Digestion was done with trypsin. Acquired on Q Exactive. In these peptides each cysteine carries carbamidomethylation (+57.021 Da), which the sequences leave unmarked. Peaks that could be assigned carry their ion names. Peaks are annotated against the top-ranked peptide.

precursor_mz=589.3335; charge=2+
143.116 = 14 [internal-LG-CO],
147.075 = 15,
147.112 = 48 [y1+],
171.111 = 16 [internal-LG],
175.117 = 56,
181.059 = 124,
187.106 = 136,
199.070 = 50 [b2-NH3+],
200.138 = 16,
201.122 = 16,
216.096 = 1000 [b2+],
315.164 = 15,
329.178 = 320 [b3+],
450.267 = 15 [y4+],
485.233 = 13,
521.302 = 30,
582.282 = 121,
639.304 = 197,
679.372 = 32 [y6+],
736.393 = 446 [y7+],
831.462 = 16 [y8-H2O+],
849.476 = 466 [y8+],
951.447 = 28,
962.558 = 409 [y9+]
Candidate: SQILGTQGFVK (99%)
Elemental formula: C53H88N14O16
Monoisotopic mass: 1176.6503 Da
Precursor error: +1.8 ppm
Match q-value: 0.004
Neutral mass: 1176.652 Da
Residues whose order the peaks leave open: S1-Q2, T6-Q7, G8-V10